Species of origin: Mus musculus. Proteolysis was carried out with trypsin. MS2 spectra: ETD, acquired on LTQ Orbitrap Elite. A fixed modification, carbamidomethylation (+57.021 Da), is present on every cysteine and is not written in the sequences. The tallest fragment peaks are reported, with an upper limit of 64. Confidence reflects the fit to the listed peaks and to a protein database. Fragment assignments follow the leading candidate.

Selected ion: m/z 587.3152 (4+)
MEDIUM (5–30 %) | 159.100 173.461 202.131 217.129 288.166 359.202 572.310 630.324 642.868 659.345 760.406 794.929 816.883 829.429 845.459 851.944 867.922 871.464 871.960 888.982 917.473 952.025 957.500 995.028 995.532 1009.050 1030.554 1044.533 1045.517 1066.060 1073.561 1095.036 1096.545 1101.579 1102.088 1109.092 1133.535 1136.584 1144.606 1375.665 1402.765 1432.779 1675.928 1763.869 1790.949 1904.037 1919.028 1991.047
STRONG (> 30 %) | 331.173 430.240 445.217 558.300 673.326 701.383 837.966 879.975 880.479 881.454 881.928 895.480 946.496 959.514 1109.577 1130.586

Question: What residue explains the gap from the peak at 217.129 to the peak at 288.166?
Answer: That is a gap of 71.037, so it matches alanine (A) (residue mass 71.037).

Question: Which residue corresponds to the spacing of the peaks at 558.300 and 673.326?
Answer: The match is aspartate (D): gap 115.026, residue mass 115.027.

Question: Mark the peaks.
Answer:
202.131,z2 +AK
331.173,z3 +E
445.217,z4 +N
558.300,z5 +L
673.326,z6 +D
829.429,z7 +R
701.383,z12²⁺
959.514,z18²⁺
995.028,z19²⁺ +A
1030.554,z20²⁺ +A
1066.060,z21²⁺ +A
1101.579,z22²⁺ +A
217.129,c2 +QA
288.166,c3 +A
359.202,c4 +A
430.240,c5 +A
572.310,c7 +AA
659.345,c8 +S
946.496,c11 +TSV
642.868,c14²⁺ +KPI
837.966,c17²⁺ +FSR
895.480,c18²⁺ +D
952.025,c19²⁺ +L
1009.050,c20²⁺ +N
1073.561,c21²⁺ +E
1109.092,c22²⁺ +A
917.473,z8+H
1402.765,z12+H
1919.028,z18+H
995.532,z19²⁺ isotope
1102.088,z22²⁺ isotope

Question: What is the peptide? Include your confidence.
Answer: QAAAAAASTSVKPIFSRDLNEAK 99%

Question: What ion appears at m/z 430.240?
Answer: That's c5 at m/z 430.240, in other words the first 5 residues (QAAAA), charge 1+.